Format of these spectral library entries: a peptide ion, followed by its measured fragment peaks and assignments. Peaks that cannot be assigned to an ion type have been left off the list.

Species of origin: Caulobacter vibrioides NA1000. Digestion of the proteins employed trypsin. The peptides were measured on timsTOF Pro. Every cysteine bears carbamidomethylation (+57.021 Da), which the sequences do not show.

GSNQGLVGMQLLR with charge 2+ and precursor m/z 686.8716
717.405|999 (y6),
816.473|425 (y7),
529.351|282 (y4),
986.579|253 (y9),
929.547|248 (y8),
539.250|179 (b6-H2O),
678.368|113 (parent-NH3²⁺),
660.382|106 (y5),
638.322|84 (b7-H2O),
557.827|61 (y10²⁺)
Reliability: very strong, 99%

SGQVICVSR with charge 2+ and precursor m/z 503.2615
634.333|999 (y5),
733.402|692 (y6),
521.249|554 (y4),
273.118|170 (b3),
843.450|136 (y7-H2O),
372.188|127 (b4),
361.219|88 (y3),
844.435|51 (y7-NH3),
262.149|48 (y2),
861.459|46 (y7),
344.192|41 (y3-NH3),
901.453|38 (y8-NH3),
355.158|28 (b4-NH3),
485.271|23 (b5),
245.123|23 (a3),
457.277|20 (a5),
617.306|13 (y5-NH3),
918.474|13 (y8),
255.108|12 (b3-H2O),
468.244|10 (b5-NH3)
Reliability: very strong, 99%